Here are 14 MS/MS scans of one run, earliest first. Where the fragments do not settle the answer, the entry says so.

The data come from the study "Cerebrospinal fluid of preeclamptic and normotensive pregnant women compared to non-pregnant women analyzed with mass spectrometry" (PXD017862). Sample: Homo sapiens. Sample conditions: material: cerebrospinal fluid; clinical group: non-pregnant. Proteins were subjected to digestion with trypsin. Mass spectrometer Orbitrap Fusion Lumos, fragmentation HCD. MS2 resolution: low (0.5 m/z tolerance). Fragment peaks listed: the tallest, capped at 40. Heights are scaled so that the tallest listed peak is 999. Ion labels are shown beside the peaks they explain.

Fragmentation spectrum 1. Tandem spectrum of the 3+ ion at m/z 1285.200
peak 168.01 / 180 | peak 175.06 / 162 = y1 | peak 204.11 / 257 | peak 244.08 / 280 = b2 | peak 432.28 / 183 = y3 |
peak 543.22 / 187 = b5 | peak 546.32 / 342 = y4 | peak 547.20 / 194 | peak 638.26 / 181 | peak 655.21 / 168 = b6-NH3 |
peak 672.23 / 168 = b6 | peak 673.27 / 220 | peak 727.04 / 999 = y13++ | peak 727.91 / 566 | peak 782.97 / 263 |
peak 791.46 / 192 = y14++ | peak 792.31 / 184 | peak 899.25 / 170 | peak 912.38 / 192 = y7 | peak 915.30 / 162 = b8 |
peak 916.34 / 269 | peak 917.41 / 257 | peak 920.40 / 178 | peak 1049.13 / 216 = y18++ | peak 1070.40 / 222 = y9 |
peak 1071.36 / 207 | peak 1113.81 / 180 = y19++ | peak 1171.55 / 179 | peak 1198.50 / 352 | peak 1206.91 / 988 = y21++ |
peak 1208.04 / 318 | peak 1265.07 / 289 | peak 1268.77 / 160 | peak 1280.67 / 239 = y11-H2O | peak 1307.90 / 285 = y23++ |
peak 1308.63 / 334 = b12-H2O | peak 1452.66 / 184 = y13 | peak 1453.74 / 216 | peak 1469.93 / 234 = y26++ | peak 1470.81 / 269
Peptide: DQGNQEQDPNISN(deam)GEEEEEKEPGEVGTHNDNQER with an M+1 precursor
How sure: very low
Alternative assignments: DQGNQEQDPNISN(deam)GEEEEEKEPGEVGTHNDN(deam)QER (very low); DQGNQEQ(deam)DPNISN(deam)GEEEEEKEPGEVGTHNDNQER (very low)

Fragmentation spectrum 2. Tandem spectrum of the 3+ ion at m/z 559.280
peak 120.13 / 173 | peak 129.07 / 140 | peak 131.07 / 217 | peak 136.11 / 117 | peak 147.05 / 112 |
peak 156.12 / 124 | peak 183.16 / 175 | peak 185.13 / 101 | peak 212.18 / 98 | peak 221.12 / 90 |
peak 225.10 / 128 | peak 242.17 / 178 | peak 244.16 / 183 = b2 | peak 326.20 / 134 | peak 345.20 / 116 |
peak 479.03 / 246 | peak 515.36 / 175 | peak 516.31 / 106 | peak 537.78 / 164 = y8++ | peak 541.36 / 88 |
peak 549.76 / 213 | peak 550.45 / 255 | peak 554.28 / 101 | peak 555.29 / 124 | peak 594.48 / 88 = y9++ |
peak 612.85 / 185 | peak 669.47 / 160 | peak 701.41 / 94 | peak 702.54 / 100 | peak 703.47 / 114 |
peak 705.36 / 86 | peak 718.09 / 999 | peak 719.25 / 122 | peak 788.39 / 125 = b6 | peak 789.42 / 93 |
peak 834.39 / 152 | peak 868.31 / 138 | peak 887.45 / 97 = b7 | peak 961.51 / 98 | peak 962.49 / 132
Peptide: KDNMLWVEWTTPR
How sure: low

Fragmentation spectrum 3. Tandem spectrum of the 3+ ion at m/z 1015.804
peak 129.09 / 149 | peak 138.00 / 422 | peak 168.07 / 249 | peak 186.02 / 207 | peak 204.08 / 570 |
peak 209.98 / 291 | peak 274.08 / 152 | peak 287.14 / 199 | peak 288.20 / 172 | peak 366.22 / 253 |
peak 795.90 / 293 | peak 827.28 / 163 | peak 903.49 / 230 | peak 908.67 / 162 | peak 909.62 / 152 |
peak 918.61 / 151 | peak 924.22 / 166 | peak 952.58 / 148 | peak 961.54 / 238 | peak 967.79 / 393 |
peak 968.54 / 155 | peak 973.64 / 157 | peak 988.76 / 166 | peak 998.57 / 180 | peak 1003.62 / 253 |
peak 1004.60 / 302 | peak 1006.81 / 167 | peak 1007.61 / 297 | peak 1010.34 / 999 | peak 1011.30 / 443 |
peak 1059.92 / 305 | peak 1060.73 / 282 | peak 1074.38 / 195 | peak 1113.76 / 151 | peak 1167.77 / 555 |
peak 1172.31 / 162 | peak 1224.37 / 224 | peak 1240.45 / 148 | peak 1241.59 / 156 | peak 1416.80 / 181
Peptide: unknown

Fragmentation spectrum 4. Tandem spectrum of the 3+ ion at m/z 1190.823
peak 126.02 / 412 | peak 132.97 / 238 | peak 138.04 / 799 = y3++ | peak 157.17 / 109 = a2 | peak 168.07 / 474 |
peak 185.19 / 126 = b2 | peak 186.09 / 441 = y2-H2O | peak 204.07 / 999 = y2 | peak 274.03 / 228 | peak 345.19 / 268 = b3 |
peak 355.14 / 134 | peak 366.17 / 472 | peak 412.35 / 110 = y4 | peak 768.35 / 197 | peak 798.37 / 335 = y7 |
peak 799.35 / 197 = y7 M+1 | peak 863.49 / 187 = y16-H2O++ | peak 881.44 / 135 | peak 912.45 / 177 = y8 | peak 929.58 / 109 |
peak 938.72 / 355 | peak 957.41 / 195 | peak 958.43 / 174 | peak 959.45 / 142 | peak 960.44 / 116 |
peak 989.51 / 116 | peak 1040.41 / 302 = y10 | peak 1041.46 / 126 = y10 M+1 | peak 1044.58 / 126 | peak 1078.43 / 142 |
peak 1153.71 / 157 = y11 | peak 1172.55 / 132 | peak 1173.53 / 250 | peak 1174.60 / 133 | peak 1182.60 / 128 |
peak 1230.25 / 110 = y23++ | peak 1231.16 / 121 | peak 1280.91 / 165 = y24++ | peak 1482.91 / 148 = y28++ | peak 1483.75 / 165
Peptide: AIC(cam)TC(cam)PSGYTGPAC(cam)SQDVDEC(cam)SLGANPC(cam)EHAGK with an M+1 precursor
How sure: fairly high
Calculated mass: 3568.4422 Da | Taxon: Homo sapiens | Order taken from the database: A1-I2, T4-C5, P6-Y9, G11-S22, G24-A25, P27-E29, G32-K33

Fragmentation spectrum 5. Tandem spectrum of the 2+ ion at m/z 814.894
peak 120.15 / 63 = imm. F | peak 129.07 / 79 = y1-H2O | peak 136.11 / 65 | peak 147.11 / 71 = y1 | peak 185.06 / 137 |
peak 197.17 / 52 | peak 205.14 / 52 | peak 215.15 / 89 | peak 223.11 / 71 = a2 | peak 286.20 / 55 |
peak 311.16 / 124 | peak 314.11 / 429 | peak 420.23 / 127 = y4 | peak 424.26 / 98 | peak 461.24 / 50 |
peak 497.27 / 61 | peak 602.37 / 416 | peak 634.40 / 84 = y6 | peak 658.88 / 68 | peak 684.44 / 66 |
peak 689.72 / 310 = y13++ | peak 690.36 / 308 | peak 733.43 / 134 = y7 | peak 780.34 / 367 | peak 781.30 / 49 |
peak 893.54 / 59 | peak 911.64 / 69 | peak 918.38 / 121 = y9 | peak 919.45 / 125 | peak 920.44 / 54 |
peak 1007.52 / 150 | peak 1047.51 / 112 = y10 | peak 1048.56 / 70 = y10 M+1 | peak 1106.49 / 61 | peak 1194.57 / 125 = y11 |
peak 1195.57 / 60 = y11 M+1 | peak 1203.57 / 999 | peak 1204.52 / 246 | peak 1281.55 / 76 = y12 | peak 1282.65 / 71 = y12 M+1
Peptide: YSPSFQ(deam)GQVTISADK
How sure: low
Alternative assignments: YSPSFQGQ(deam)VTISADK (low)
The fragments leave the site open.
Taxon: Homo sapiens

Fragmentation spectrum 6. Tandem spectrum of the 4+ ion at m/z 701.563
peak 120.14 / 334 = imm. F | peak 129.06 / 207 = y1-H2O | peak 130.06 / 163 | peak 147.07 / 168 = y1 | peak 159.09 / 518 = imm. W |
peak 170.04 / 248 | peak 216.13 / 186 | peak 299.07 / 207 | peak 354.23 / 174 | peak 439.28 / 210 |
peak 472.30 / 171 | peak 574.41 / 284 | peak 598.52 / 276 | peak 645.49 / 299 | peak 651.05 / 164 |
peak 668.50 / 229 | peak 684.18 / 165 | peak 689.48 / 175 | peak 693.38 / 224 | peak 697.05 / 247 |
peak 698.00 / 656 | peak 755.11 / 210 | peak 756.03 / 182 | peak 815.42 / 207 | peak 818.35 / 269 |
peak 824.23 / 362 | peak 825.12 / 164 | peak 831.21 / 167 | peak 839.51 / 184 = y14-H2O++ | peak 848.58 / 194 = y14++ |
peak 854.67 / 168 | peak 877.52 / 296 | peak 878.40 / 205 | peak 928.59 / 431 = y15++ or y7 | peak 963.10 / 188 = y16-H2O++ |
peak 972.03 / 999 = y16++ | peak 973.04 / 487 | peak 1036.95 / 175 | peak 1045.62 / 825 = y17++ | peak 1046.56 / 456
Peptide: WQEGNVFSC(cam)SVMHEALHNHYTQ(deam)K
How sure: low
Alternative assignments: WQEGNVFSC(cam)SVMHEALHN(deam)HYTQK (very low)
The fragments leave the site open.
Taxon: Homo sapiens

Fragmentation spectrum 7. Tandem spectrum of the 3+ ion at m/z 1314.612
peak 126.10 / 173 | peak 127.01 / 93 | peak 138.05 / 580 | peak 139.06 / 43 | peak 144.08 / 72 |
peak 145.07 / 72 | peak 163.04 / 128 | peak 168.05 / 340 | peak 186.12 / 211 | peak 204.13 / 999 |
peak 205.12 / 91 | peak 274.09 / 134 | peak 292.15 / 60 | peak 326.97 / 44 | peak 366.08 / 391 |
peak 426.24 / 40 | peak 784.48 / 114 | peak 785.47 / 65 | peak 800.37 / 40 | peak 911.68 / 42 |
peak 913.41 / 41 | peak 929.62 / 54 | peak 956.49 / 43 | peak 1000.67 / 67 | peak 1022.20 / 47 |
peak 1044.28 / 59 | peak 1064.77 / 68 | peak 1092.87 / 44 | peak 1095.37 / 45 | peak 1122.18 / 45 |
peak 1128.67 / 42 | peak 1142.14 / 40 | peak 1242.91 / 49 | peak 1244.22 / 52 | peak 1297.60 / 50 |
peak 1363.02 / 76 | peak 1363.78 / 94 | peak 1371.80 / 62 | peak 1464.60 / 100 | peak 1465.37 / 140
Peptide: unknown

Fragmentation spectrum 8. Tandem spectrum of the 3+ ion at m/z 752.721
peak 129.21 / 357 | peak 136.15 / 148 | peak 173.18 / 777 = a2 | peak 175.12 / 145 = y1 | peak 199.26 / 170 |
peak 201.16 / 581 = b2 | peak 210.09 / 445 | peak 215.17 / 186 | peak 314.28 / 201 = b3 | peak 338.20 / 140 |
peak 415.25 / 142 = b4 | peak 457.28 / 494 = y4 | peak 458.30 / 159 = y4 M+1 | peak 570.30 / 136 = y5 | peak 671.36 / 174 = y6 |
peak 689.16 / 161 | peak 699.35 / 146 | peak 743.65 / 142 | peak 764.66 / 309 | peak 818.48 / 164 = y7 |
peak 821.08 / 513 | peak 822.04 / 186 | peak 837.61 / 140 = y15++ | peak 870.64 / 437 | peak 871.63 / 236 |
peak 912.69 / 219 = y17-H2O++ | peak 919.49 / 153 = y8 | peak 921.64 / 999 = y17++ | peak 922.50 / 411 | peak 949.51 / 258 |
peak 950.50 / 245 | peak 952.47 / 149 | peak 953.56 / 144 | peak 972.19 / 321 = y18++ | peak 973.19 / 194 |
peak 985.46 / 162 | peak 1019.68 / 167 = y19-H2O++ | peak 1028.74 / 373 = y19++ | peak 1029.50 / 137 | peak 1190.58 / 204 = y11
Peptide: TVLTPATNHMGN(deam)VTFTIPANR
How sure: medium
Alternative assignments: TVLTPATN(deam)HMGNVTFTIPANR (very low)
The fragments leave the site open.
Taxon: Homo sapiens

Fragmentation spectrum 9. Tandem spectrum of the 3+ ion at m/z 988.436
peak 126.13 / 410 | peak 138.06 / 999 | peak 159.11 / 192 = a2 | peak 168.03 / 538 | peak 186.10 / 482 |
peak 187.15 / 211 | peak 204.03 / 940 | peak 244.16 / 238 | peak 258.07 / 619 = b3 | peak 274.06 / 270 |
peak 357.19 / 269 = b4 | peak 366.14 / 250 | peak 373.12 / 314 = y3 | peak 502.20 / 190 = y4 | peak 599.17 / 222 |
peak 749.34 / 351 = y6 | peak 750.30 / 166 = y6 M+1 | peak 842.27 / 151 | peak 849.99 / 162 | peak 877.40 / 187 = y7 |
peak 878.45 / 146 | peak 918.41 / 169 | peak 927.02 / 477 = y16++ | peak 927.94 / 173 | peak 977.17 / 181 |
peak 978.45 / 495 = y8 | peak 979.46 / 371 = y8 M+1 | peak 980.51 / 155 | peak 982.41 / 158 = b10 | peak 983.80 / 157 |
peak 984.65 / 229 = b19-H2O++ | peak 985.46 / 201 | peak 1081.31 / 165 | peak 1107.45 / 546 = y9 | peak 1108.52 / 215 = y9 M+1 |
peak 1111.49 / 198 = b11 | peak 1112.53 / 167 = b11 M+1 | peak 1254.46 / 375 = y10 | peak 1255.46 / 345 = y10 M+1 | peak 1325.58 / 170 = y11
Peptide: SVAVYGQYGGQ(deam)PC(cam)VGNAFETQSC(cam)EPTR
How sure: very low
Alternative assignments: SVAVYGQ(deam)YGGQPC(cam)VGNAFETQSC(cam)EPTR (very low)
The fragments leave the site open.

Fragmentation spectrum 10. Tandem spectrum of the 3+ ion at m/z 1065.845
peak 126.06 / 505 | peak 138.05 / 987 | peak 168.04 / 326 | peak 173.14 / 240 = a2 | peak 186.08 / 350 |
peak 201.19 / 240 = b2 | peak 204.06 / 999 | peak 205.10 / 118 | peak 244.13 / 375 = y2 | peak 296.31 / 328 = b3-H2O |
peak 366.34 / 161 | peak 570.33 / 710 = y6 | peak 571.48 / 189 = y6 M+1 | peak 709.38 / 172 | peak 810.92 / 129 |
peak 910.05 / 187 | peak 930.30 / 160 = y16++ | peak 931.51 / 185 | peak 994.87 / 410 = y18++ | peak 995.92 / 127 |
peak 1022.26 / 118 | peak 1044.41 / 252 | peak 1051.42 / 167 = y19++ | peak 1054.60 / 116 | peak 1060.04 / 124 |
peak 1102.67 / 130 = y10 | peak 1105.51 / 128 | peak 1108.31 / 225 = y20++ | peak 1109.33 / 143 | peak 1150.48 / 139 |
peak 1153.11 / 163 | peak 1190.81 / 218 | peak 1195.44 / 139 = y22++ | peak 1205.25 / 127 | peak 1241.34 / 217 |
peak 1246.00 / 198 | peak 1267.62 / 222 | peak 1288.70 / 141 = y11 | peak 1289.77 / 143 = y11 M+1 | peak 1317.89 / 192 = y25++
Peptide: VTISC(cam)TGSSSNIGAGYDVHWYQQLPGTAPK with an M+1 precursor
How sure: low
Alternative assignments: VTISC(cam)TGSSSN(deam)IGAGYDVHWYQQLPGTAPK (very low)
The 1 Da shift has two readings: isotope or deamidation.

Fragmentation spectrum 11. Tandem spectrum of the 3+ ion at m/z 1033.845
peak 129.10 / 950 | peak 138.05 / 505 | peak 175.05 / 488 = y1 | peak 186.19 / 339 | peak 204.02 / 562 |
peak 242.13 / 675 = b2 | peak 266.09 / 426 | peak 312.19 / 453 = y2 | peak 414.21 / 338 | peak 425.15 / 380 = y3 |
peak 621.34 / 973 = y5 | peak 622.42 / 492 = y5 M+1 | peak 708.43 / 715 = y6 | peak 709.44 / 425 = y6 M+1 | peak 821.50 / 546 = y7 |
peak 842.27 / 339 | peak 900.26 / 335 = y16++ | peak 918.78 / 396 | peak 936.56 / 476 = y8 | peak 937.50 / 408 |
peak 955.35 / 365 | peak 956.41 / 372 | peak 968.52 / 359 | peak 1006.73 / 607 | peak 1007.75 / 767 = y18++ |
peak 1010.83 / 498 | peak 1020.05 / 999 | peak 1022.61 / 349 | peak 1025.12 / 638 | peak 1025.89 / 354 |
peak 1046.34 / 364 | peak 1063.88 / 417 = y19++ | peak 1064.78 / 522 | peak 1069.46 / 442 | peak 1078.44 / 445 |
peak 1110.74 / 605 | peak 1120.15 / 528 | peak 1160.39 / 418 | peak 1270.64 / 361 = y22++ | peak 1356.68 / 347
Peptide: LQETSNWLLSQQ(deam)QADGSFQDLSPVIHR with an M+1 precursor
How sure: medium
Alternative assignments: LQETSNWLLSQ(deam)QQADGSFQDLSPVIHR with an M+1 precursor (very low)
Taxon: Homo sapiens

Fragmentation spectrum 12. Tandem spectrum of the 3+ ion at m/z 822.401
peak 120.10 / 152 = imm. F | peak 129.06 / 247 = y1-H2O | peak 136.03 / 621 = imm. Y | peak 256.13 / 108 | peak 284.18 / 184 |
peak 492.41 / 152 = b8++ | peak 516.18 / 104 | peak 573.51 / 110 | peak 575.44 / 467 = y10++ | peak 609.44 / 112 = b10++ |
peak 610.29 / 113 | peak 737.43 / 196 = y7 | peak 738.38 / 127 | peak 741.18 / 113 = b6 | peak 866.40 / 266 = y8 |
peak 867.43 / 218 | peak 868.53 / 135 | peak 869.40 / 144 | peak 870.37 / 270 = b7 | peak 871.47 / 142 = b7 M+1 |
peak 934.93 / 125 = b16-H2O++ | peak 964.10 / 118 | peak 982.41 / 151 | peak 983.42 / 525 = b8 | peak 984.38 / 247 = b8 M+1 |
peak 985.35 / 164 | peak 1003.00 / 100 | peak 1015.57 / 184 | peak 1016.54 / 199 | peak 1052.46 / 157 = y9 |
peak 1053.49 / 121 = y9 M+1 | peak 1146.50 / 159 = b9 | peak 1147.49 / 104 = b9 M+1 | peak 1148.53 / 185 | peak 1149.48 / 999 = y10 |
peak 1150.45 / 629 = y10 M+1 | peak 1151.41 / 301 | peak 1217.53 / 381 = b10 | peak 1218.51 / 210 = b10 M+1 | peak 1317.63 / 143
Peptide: KAFC(cam)SFQ(deam)IYAVPWQ(deam)GTMTLSK
How sure: fairly high
Calculated mass: 2464.1807 Da | Taxon: Homo sapiens | Order taken from the database: K1-F6, G15-K21

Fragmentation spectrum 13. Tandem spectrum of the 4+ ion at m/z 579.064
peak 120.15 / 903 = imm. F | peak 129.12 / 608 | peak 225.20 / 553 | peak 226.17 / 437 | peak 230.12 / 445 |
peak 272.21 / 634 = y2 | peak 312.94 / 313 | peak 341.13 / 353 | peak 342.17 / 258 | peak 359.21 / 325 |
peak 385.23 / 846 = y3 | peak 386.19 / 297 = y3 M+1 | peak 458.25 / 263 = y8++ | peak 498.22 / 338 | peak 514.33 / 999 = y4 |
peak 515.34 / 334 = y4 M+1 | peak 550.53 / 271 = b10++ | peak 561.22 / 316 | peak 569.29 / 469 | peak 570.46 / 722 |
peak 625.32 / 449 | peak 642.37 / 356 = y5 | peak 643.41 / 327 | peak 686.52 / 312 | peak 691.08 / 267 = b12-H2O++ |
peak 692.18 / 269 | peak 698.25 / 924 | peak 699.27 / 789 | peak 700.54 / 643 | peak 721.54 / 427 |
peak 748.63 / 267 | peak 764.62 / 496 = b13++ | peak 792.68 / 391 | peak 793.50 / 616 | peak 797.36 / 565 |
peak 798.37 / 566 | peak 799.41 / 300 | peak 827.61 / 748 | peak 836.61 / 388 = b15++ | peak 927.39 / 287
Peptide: GFSPKDVLVRWLQ(deam)GSQELPR
How sure: fairly high
Calculated mass: 2312.2277 Da | Order taken from the database: G1-R10, W11-L12, G14-S15, P19-R20

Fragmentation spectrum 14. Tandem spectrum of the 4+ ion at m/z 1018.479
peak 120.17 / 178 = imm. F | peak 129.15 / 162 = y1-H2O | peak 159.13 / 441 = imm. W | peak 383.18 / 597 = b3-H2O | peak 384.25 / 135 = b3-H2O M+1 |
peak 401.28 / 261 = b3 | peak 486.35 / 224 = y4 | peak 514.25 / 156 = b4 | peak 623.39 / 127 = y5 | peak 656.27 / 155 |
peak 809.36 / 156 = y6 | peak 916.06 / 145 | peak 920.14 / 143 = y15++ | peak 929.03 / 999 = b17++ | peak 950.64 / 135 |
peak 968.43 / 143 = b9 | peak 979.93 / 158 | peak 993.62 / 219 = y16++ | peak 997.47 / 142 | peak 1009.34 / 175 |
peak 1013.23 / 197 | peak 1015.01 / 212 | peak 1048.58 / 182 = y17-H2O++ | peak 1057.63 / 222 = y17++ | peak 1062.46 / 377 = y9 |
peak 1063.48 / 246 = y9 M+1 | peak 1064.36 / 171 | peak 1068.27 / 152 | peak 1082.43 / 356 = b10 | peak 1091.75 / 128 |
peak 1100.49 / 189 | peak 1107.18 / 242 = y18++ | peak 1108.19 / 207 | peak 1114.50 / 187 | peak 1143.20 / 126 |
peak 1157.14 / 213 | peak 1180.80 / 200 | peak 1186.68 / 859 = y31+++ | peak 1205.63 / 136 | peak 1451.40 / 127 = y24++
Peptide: LTWIPGDANNSPITDYVVQFEEDQFQPGVWHDHSK with an M+1 precursor
How sure: medium